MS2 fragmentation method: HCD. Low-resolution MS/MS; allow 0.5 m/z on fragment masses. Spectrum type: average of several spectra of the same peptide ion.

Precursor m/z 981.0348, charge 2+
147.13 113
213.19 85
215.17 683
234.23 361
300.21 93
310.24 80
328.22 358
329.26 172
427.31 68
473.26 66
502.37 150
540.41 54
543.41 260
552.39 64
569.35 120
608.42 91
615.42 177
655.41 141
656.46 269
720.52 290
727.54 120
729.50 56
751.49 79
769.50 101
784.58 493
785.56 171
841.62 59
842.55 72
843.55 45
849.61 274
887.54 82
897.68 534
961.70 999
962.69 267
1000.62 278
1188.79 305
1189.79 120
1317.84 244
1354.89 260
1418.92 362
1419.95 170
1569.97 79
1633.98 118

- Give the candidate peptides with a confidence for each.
  DVLSQTENILGALM(+15.99)ILSK, 99%

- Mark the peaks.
  147.13 is y_1, 215.17 is b_2, 234.23 is y_2, 300.21 is a_3, 310.24 is b_3-H2O, 328.22 is b_3, 543.41 is b_5, 720.52 is y_6, 887.54 is b_8, 961.70 is y_9, 962.69 is y_9 isotope, 1000.62 is b_9, 1188.79 is y_11, 1189.79 is y_11 isotope, 1317.84 is y_12, 1354.89 is b_13, 1418.92 is y_13, 1419.95 is y_13 isotope, 1633.98 is y_15

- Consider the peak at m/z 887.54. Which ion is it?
  It is b_8 at m/z 887.54: the first 8 residues (DVLSQTEN), charge 1+.